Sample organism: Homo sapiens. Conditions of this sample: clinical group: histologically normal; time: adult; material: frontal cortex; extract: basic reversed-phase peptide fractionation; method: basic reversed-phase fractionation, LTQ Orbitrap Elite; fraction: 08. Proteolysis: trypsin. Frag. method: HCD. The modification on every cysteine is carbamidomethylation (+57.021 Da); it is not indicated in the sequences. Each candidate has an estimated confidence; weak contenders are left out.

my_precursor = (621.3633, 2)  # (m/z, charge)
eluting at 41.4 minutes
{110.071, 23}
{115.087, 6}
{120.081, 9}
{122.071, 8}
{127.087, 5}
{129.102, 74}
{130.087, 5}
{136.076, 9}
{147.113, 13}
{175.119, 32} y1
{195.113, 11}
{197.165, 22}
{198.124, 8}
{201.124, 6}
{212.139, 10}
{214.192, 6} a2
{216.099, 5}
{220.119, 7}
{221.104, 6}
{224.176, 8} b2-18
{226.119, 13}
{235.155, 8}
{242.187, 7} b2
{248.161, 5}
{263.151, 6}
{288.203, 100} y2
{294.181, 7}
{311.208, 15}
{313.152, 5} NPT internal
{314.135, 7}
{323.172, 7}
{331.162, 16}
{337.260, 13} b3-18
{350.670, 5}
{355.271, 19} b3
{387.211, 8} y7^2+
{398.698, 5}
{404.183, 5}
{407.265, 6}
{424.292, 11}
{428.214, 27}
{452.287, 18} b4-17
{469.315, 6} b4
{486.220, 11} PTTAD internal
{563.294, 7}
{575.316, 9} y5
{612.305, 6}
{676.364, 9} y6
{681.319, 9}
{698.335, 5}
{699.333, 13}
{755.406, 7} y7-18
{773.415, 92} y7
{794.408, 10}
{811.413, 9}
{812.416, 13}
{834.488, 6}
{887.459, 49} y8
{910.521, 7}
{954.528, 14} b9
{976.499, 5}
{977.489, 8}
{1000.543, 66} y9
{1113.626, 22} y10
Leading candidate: KLLNPTTADLR
Chance of being right: 0.99
Alternatives: -
Calculated monoisotopic mass: 1240.7139 Da
Explained intensity: 52%
Protein: Late secretory pathway protein AVL9 homolog (AVL9, Q8NBF6)
Protein positions: 465-475
Organism: Homo sapiens
Measured neutral mass: 1240.712 Da
Order not fixed by the main ion series: T7-D9